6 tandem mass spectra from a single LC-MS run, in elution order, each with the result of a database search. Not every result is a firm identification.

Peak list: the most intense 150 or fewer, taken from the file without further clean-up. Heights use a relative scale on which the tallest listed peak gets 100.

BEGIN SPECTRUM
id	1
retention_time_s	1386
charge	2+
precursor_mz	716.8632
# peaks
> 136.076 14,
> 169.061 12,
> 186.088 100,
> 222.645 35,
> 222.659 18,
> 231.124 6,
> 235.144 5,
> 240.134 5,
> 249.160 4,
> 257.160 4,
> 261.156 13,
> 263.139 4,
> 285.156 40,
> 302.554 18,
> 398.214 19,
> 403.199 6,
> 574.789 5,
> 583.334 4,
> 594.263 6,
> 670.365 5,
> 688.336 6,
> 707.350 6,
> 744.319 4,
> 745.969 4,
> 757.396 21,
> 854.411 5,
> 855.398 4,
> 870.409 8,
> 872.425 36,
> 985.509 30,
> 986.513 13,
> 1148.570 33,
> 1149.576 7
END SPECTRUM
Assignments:
- y2, 261.156
- y3, 398.214
- y5, 583.334
- y6, 670.365
- y7, 757.396
- y8, 872.425
- y9, 985.509
- y10, 1148.570
- y10^2, 574.789
- b2, 186.088
- b3, 285.156
- y8-H2O, 854.411
- y8-NH3, 855.398
- b2-NH3, 169.061
- a3, 257.160
- int VY-CO, 235.144
- int VY, 263.139
- Imm-Y, 136.076
- y9 M+1, 986.513
- y10 M+1, 1149.576
Peptide matches: {"ANVYLDSSGKHNK": 0.99}
Modified residues: none; Error: +0.8 ppm; Cleavages seen: 9 of 12; Protein match: ACT domain-containing protein ACR (KK1_027807, A0A151S6M1)

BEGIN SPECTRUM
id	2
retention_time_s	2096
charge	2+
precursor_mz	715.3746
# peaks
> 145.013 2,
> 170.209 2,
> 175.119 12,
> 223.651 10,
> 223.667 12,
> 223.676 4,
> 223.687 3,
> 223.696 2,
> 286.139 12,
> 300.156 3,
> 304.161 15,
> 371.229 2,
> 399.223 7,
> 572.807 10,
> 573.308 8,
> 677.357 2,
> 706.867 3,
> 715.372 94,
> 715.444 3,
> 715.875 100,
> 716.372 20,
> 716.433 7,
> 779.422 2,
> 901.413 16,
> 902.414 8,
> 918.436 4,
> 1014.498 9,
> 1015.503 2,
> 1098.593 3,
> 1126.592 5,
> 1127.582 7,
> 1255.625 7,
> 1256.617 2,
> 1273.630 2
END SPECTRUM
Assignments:
- y1, 175.119
- y2, 304.161
- y8, 918.436
- y10^2, 572.807
- b3, 286.139
- b4, 399.223
- b11, 1126.592
- b12, 1255.625
- y8-NH3, 901.413
- y9-NH3, 1014.498
- y10-NH3, 1127.582
- a4, 371.229
- a11, 1098.593
- parent^2, 715.372
- int GEL, 300.156
- y10^2 M+1, 573.308
- parent^2 M+1, 715.875
- parent^2 M+2, 716.372
- y8-NH3 M+1, 902.414
- y9-NH3 M+1, 1015.503
- b12 M+1, 1256.617
Peptide matches: {"VGELIGGSQREER": 0.99}
Modified residues: none; Error: +1.8 ppm; Cleavages seen: 5 of 12; Protein match: asparagine--tRNA ligase (KK1_023854, A0A151TKC6)

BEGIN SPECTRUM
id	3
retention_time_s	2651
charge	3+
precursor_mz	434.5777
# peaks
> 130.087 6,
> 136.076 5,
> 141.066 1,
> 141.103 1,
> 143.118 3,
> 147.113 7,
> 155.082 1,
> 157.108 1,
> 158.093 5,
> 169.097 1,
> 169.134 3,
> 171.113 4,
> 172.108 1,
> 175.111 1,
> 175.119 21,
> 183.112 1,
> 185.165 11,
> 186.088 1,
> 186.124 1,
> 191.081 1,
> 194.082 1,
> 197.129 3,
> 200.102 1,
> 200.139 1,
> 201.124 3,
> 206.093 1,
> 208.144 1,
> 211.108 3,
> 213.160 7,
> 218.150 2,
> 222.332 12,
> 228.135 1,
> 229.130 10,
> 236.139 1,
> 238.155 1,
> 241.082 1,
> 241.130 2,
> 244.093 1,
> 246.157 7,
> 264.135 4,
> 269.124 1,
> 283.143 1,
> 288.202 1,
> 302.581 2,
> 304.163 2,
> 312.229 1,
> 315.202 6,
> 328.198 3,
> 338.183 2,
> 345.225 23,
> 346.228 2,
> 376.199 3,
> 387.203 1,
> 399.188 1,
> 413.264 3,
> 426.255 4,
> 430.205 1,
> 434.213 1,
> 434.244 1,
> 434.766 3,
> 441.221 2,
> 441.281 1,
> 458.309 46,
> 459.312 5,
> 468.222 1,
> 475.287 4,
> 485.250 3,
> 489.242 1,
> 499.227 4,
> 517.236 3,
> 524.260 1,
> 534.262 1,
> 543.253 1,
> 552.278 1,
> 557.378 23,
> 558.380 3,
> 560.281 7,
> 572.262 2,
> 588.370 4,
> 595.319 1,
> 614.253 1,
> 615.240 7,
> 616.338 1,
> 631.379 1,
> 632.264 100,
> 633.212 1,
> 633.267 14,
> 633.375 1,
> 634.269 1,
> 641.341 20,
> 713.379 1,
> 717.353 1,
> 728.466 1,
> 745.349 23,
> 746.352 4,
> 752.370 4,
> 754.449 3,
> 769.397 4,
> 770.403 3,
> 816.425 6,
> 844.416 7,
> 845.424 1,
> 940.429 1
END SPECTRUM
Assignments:
- y1, 175.119
- y2, 246.157
- y3, 345.225
- y4, 458.309
- y5, 557.378
- b4, 430.205
- b5, 517.236
- b6, 632.264
- b7, 745.349
- b8, 844.416
- y1-H2O, 157.108
- y1-NH3, 158.093
- y2-NH3, 229.130
- y3-NH3, 328.198
- y4-NH3, 441.281
- b2-NH3, 269.124
- b5-H2O, 499.227
- b6-H2O, 614.253
- b6-NH3, 615.240
- a5, 489.242
- a7, 717.353
- a8, 816.425
- int VA-CO, 143.118
- int VA, 171.113
- int IV-CO, 185.165
- int IV, 213.160
- int VIV, 312.229
- y3 M+1, 346.228
- y4 M+1, 459.312
- y5 M+1, 558.380
- b6 M+1, 633.267
- b6 M+2, 634.269
- b7 M+1, 746.352
- b8 M+1, 845.424
Peptide matches: {"RESGSDIVIVAR": 0.99}
Modified residues: none; Error: +1.0 ppm; Cleavages seen: 8 of 11; Protein match: Carboxyvinyl-carboxyphosphonate phosphorylmutase (KK1_019680, A0A151TDC7)

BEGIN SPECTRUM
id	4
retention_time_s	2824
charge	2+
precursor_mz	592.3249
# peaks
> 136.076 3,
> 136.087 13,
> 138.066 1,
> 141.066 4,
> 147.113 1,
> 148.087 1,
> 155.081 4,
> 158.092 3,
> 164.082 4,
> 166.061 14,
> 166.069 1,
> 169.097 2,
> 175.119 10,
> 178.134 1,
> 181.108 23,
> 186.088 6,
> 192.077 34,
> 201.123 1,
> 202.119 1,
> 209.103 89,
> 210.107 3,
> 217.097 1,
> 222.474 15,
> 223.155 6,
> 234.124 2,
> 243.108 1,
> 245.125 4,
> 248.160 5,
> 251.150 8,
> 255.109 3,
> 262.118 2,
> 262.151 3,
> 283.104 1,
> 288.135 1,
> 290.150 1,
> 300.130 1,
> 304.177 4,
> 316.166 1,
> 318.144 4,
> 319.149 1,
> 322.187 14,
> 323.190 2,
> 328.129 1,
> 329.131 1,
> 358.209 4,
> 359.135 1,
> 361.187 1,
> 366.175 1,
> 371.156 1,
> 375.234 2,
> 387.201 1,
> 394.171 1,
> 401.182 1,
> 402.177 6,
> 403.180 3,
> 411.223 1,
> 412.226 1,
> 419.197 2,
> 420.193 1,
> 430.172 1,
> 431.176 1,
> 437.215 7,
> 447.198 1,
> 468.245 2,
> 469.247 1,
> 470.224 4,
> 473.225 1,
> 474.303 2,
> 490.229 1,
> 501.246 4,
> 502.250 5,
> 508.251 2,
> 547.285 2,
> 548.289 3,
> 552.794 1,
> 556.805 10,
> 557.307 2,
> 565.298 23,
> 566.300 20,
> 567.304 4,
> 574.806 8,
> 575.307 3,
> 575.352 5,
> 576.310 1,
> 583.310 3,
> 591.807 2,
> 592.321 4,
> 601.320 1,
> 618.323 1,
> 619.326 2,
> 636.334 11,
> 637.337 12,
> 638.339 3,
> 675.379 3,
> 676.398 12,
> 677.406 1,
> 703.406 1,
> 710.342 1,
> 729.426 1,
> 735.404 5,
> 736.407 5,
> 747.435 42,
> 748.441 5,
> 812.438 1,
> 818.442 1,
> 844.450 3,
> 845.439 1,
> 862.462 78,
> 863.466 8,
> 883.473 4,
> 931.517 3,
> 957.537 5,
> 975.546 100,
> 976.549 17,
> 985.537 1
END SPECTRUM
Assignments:
- y1, 147.113
- y9, 862.462
- y10, 975.546
- b2, 209.103
- b3, 322.187
- y9-H2O, 844.450
- y9-NH3, 845.439
- y10-H2O, 957.537
- b3-H2O, 304.177
- a2, 181.108
- parent^2, 592.321
- int LS, 201.123
- b2 M+1, 210.107
- b3 M+1, 323.190
- y9 M+1, 863.466
- y10 M+1, 976.549
Peptide matches: {"HALSTVSIGNGK": 0.70}
Probable second peptide in the scan: GGANFVAPGYTK (2+, m/z 591.30): b3 186.088, y2 248.160, b4 300.130, y3 411.223, b5 447.198, y4 468.245, y5 565.298, y6 636.334, y7 735.404

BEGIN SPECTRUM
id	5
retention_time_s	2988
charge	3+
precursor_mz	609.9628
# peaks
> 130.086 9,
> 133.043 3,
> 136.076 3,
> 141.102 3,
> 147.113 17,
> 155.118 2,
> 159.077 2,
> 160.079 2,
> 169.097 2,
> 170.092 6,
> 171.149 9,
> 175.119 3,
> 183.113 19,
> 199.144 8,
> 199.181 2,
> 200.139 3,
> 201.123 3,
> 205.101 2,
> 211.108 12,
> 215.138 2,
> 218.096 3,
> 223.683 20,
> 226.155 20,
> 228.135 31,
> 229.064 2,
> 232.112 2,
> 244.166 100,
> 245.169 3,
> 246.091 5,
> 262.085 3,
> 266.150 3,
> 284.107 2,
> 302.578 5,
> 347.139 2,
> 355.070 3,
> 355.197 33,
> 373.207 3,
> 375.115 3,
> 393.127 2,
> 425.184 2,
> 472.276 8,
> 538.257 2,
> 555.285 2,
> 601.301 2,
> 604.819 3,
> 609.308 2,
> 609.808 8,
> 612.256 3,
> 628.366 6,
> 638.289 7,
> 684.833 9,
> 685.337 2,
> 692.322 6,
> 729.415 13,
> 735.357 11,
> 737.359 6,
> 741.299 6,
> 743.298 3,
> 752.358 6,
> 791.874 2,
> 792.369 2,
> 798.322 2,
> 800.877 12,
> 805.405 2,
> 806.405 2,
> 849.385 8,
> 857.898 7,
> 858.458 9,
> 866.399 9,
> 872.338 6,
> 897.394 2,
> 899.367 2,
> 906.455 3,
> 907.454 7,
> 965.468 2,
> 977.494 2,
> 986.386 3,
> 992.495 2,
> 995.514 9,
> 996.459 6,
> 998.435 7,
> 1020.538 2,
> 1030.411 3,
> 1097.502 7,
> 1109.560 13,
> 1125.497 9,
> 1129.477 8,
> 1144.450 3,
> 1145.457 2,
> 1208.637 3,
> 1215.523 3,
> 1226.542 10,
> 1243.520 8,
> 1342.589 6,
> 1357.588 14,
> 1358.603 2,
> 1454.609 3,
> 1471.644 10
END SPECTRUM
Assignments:
- y1, 147.113
- y2, 244.166
- y3, 373.207
- y4, 472.276
- y6, 628.366
- y7, 729.415
- y8, 858.458
- y9, 995.514
- y10, 1109.560
- y10^2, 555.285
- y11, 1208.637
- y11^2, 604.819
- y12^2, 684.833
- y13^2, 735.357
- y14^2, 800.877
- y15^2, 857.898
- b2, 228.135
- y1-NH3, 130.086
- y2-H2O, 226.155
- y3-H2O, 355.197
- y14-H2O^2, 791.874
- y15-NH3^2, 849.385
- b2-NH3, 211.108
- a2, 200.139
- int TG, 159.077
- int VV-CO, 171.149
- int VV, 199.144
- int NM-CO, 218.096
- int NM, 246.091
- int TC[Carbamidomethyl], 262.085
- int NMT, 347.139
- int MTC[Carbamidomethyl]-H2O, 375.115
- int MTC[Carbamidomethyl], 393.127
- Imm-C(cam), 133.043
- y2 M+1, 245.169
- y12^2 M+1, 685.337
- y14-H2O^2 M+1, 792.369
Peptide matches: {"INMTC[Carbamidomethyl]VNHETGVVEPK": 0.99}
Modified residues: carbamidomethylation on C5; Error: +0.6 ppm; Cleavages seen: 14 of 15; Protein match: Ubiquitin-conjugating enzyme E2 variant 1D (KK1_006502, A0A151U3H5)

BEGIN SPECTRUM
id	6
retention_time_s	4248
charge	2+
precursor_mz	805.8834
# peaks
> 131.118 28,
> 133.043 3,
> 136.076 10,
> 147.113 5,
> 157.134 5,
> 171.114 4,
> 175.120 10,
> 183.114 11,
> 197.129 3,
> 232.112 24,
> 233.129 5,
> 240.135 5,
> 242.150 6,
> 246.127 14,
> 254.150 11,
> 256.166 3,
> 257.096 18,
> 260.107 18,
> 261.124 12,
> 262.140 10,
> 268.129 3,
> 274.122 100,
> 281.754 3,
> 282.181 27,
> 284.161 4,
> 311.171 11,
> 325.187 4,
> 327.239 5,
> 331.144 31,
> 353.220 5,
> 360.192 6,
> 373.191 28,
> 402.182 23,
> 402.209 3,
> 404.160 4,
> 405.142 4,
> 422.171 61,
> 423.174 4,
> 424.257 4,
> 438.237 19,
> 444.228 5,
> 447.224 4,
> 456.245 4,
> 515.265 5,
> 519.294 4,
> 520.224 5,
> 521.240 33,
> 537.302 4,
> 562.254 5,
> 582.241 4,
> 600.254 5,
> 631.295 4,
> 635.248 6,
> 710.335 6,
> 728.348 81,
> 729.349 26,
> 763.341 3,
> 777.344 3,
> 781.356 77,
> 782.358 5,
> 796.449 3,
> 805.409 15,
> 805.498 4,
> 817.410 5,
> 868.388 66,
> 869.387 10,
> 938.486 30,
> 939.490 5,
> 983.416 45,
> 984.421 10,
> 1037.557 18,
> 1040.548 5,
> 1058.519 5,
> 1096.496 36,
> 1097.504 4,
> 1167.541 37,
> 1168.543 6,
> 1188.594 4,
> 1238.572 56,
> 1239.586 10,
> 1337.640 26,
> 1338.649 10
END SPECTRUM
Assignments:
- y1, 147.113
- y2, 262.140
- y3, 422.171
- y4, 521.240
- y6, 781.356
- y7, 868.388
- y8, 983.416
- y9, 1096.496
- y10, 1167.541
- y11, 1238.572
- y12, 1337.640
- b2, 274.122
- b3, 373.191
- b4, 444.228
- b5, 515.265
- y3-H2O, 404.160
- y3-NH3, 405.142
- y6-H2O, 763.341
- a2, 246.127
- int VA, 171.114
- int C[Carbamidomethyl]V-CO, 232.112
- int PY-CO, 233.129
- int VAA, 242.150
- int AAL, 256.166
- int C[Carbamidomethyl]V, 260.107
- int PY, 261.124
- int C[Carbamidomethyl]VA, 331.144
- int PYV, 360.192
- int C[Carbamidomethyl]VAA, 402.182
- int SPYV, 447.224
- int PYVC[Carbamidomethyl], 520.224
- int PYVC[Carbamidomethyl]D, 635.248
- Imm-C(cam), 133.043
- Imm-Y, 136.076
- y3 M+1, 423.174
- y6 M+1, 782.358
- y7 M+1, 869.387
- y8 M+1, 984.421
- y9 M+1, 1097.504
- y10 M+1, 1168.543
- y11 M+1, 1239.586
- y12 M+1, 1338.649
Peptide matches: {"IC[Carbamidomethyl]VAALDSPYVC[Carbamidomethyl]DK": 0.99}
Modified residues: carbamidomethylation on C2 and carbamidomethylation on C12; Error: +2.6 ppm; Cleavages seen: 11 of 13; Protein match: NAD(P)-binding domain-containing protein (KK1_042549, A0A151R149)

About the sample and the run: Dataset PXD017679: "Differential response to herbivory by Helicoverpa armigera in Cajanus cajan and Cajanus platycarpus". organism=Cajanus cajan. Leaf proteomes of pod borer susceptible Cajanus cajan and resistant wild relative Cajanus platycarpus are compared after Helicoverpa armigera herbivory. The design likely includes control and herbivore-fed leaves at time points such as 96 h. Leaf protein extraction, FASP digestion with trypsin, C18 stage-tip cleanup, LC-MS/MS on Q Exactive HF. Sample details: material: leaf. The protein sample was treated with trypsin for digestion. These spectra were measured on Q Exactive HF.